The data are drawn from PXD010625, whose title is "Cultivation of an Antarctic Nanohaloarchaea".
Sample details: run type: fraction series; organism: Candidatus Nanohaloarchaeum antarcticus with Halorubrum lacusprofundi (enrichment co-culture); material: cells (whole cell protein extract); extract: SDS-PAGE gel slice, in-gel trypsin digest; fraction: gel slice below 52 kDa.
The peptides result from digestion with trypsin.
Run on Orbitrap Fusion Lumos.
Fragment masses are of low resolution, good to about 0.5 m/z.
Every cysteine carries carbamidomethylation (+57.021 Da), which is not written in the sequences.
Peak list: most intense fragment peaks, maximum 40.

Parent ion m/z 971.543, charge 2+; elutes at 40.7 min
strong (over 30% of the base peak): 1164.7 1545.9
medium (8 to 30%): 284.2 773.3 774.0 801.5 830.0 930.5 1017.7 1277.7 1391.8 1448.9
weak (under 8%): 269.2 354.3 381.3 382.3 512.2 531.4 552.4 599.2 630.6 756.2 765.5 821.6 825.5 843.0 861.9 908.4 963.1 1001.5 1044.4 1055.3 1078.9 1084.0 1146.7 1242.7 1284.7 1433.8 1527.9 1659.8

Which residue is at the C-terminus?
Arginine, written R.

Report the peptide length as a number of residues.
19 residues.

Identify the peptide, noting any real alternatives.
{"LGILPGNIFSEGNVGLVSR": "99%"}

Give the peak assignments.
y5	531.4
y8 +GNV	801.5
y9 +E	930.5
y10 +S	1017.7
y11 +F	1164.7
y12 +I	1277.7
y13 +N	1391.8
y14 +G	1448.9
y15 +P	1545.9
y15 2+	773.3
y16 2+ +L	830.0
b3 +LGI	284.2
y11-H2O	1146.7
y15-H2O	1527.9
a13	1284.7

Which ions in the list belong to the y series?
y5, y8, y9, y10, y11, y12, y13, y14, y15 and y16.